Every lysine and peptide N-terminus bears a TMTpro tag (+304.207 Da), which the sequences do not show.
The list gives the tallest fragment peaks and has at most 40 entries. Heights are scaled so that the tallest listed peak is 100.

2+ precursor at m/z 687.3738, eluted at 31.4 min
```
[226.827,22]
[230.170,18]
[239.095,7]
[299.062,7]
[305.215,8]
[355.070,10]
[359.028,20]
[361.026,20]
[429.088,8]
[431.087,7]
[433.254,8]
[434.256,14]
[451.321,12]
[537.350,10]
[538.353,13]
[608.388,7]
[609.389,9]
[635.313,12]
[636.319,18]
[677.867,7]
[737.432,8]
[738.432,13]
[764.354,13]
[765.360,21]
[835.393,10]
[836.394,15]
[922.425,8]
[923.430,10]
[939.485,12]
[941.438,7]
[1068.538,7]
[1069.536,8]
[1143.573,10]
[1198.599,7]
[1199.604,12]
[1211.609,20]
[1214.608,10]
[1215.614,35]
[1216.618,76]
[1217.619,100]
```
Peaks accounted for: 451.321 (y1); 538.353 (y2); 609.389 (y3); 738.432 (y4); 434.256 (b1); 636.319 (b3); 765.360 (b4); 836.394 (b5); 923.430 (b6); 305.215 (intact tag)
Peptide call: ESDEASK - very high, 99%
Modifications: only the fixed ones; Monoisotopic mass: 1372.7331 Da; Precursor error: -0.1 ppm; Share of listed intensity explained: 21%; Bond coverage: 5 of 6; Observed mass: 1372.733 Da

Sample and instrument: The peptides come from proteins digested with trypsin. The mass spectrometer was Orbitrap Fusion Lumos.